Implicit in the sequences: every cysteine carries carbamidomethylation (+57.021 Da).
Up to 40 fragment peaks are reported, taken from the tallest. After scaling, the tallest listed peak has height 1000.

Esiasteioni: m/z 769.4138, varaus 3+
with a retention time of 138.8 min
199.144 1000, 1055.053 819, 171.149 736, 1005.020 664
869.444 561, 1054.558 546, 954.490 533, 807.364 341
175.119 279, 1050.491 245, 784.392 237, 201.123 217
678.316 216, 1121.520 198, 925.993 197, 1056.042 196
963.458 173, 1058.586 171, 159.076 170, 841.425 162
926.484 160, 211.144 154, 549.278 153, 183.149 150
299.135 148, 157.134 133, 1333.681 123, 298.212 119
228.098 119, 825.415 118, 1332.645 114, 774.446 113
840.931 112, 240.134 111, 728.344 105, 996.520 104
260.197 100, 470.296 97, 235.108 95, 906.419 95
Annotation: -
Best hit: no peptide assigned

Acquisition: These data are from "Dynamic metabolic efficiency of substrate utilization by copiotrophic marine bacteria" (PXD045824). Species listed for the study: Alteromonas macleodii and Ruegeria pomeroyi DSS-3. Conditions of this sample: strain: DSS-3; material: cells; medium: acetate. The digestion used trypsin. Acquired on Orbitrap Fusion.